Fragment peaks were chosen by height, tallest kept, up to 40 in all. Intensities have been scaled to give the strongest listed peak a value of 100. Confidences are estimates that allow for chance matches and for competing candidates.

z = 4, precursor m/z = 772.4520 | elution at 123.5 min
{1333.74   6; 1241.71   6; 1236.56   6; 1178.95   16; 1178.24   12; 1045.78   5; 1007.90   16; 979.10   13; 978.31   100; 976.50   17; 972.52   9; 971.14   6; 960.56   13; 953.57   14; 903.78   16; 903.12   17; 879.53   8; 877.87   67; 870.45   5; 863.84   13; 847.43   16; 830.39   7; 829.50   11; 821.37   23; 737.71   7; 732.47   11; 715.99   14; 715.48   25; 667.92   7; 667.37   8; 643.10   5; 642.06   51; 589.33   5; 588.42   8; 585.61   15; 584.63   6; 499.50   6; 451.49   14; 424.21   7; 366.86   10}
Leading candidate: [TMTpro]-FK[TMTpro]LGLDFPNLPYLIDGSHK[TMTpro]
Match confidence: 99%
Chemical formula: C128[13C]21H231N27[15N]6O36
Error: +0.1 ppm
Matched intensity: 46%
Bonds covered: 10 of 18
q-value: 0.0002
Neutral mass: 3085.779 Da
Order not fixed by the main ion series: F1-L3, G4-L5, F7-L10, P11-Y12, G16-S17
What each peak is: [(451.49, "y1"), (588.42, "y2"), (732.47, "y4"), (366.86, "y4++"), (847.43, "y5"), (960.56, "y6"), (1333.74, "y9"), (667.37, "y9++"), (903.12, "y13++"), (1045.78, "y16++"), (499.50, "b3++"), (584.63, "b5++"), (642.06, "b6++"), (877.87, "b10++"), (1007.90, "b12++"), (1178.24, "b15++"), (829.50, "y12++ or y5-H2O"), (879.53, "y18+++ or b18+++")]

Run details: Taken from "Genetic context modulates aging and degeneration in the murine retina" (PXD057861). The material is from Mus musculus. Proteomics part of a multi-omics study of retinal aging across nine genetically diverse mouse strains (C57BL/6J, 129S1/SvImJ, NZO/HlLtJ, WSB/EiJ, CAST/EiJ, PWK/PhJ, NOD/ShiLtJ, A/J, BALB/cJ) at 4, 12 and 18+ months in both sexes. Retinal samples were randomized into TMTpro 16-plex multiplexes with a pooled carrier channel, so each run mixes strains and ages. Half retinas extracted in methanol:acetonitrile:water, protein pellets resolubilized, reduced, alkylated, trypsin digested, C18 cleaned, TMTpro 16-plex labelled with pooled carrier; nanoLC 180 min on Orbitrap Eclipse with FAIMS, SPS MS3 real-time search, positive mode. Recorded for this sample: material: retina; mixed conditions: nine mouse strains at 4, 12 and 18 months, both sexes, plus pooled carrier channel. Proteolysis: trypsin. Fragmentation was carried out by CID, with Orbitrap Eclipse as the instrument. Fragment masses are of low resolution, good to about 0.5 m/z.